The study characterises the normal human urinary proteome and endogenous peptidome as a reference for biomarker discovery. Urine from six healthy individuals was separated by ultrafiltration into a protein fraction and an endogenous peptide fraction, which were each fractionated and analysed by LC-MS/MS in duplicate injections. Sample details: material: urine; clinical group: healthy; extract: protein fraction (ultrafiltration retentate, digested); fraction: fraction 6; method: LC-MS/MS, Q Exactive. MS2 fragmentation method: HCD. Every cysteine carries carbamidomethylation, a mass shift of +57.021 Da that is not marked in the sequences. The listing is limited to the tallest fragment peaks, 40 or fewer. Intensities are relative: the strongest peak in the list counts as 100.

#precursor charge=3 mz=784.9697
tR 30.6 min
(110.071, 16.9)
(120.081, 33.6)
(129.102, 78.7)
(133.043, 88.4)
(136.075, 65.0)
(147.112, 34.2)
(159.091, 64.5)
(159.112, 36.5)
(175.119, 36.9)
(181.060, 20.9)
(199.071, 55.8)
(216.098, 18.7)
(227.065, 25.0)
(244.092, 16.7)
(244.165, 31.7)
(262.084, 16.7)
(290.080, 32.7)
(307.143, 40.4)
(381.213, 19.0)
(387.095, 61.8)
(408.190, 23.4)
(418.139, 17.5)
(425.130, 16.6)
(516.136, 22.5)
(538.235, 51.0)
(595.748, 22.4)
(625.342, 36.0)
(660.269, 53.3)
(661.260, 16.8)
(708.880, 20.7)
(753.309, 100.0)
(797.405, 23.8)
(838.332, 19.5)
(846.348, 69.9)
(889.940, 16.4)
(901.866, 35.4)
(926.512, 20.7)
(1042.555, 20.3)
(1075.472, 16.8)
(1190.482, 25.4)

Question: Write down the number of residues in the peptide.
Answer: Length: 17 residues.

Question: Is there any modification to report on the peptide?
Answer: No reportable modification.

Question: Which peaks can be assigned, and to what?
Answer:
y1 +K: 147.112
y2 +C: 307.143
y3 +T: 408.190
y8: 1075.472
y8^2: 538.235
y9 +D: 1190.482
y9^2: 595.748
y10^2 +E: 660.269
y11^2 +W: 753.309
y12^2 +W: 846.348
y1-H2O: 129.102
y13-NH3^2: 901.866
b2-H2O: 227.065
b3-H2O: 387.095
b4-H2O: 516.136
TC internal: 262.084
CE internal: 290.080
CEQ internal: 418.139
Imm-C(cam): 133.043
Imm-Y: 136.075
Imm-W: 159.091

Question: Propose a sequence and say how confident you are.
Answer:
1. EDCEQWWEDCRTSYTCK (high)

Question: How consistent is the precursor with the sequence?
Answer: The m/z should be 784.9700 in theory, so the error is -0.4 ppm.

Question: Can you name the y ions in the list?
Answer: y1, y2, y3, y8, y9, y10, y11 and y12.